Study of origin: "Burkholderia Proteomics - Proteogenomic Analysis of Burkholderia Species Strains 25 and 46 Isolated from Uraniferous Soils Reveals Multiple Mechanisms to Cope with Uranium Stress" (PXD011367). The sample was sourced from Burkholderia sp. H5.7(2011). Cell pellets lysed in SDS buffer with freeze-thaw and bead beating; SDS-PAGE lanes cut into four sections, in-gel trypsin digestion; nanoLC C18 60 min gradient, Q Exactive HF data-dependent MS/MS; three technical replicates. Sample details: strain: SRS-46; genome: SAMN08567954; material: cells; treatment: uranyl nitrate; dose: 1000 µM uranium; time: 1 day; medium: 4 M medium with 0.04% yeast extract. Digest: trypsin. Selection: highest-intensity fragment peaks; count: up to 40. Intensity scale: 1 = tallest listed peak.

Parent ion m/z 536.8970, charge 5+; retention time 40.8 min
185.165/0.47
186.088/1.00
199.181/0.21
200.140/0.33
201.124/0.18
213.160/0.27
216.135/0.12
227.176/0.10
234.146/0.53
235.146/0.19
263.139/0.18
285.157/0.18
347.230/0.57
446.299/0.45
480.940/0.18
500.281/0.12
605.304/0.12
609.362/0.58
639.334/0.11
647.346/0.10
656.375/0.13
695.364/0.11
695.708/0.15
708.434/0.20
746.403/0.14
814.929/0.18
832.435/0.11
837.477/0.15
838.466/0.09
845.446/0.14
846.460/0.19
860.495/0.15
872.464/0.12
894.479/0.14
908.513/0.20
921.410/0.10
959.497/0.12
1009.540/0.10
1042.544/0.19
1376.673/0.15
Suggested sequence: GQVLAKPGSITPHTHFTAEVYVLSK (99%)
Modifications: none; Formula: C123H194N32O35; Theoretical neutral mass: 2679.4384 Da; Share of listed intensity explained: 71%; Bond coverage: 13 of 24; Order taken from the database: G1-Q2, L4-K6, P7-T11, P12-T14, H15-T17
What each peak is: 185.165 is int(VL-CO), 186.088 is b2, 200.140 is int(AK), 201.124 is int(SI), 213.160 is int(VL), 216.135 is y2-H2O, 234.146 is y2, 235.146 is int(VY-CO), 263.139 is int(VY), 285.157 is b3, 347.230 is y3, 446.299 is y4, 609.362 is y5, 647.346 is y11^2, 695.364 is y19^3, 708.434 is y6, 814.929 is y14^2, 837.477 is y7, 845.446 is b24^3, 908.513 is y8, 1042.544 is y19^2